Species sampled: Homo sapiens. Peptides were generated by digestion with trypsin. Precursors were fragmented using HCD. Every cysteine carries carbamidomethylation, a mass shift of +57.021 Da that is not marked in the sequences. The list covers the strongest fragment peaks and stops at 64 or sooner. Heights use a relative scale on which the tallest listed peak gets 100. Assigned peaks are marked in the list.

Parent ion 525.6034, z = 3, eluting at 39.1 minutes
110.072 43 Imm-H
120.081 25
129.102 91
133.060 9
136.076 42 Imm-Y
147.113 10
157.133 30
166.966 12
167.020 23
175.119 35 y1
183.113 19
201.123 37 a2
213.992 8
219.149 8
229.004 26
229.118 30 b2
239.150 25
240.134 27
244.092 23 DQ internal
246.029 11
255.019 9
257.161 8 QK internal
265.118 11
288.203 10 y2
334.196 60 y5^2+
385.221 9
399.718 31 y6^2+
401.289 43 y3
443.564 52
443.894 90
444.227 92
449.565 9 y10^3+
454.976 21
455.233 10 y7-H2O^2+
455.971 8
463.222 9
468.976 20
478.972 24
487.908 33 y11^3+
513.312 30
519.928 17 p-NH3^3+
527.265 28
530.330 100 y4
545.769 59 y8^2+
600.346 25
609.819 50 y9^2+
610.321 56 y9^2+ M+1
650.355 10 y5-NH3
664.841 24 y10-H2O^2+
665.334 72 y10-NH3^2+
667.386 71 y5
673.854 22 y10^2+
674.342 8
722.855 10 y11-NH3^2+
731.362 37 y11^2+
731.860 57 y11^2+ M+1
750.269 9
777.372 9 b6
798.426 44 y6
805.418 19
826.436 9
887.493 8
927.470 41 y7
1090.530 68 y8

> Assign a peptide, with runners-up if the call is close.
LDQKYEMHELLR (99%)